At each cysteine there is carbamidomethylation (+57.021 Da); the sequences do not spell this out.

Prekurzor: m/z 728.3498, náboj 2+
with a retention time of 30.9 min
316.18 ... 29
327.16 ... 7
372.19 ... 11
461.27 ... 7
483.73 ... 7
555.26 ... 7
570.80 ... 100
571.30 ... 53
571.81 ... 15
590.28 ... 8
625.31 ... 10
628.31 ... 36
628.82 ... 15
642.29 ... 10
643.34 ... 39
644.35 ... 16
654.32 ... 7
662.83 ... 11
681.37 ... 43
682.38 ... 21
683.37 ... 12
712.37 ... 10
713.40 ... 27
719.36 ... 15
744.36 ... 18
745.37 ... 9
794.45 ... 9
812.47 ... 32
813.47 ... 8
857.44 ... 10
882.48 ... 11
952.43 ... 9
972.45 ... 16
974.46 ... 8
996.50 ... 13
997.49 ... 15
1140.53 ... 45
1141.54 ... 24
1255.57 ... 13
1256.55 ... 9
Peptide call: SLDPADLTHDTTGL [99%]
PTMs: none
Monoisotopic mass: 1454.6889 Da
Bonds covered: 7 of 13
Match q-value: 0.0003
From protein: Neudesin (NENF, Q9UMX5)
Taxon: Homo sapiens
Specificity: one end was not made by the enzyme
Order not shown by the fragments: S1-L2, P4-A5, H9-G13
Ion assignments: 316.18: b(3)+, 570.80: y(11)++, 625.31: y(6)-H2O+, 628.31: y(12)++, 643.34: y(6)+, 644.35: y(6)+ isotope, 662.83: b(13)++, 712.37: b(7)+, 719.36: parent-H2O++, 744.36: y(7)+, 745.37: y(7)+ isotope, 857.44: y(8)+, 972.45: y(9)+, 1140.53: y(11)+, 1141.54: y(11)+ isotope, 1255.57: y(12)+, 1256.55: y(12)+ isotope

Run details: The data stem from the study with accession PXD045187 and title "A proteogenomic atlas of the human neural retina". Sample source (organism): Homo sapiens. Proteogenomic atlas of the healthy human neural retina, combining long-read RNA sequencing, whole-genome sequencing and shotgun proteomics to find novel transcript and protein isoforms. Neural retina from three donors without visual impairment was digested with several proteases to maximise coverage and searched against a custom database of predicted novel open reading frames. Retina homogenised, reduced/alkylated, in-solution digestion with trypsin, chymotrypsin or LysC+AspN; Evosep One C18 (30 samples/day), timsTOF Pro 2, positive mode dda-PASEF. The protein sample was treated with chymotrypsin for digestion. Acquired on timsTOF Pro 2. Low-resolution MS/MS; allow 0.5 m/z on fragment masses.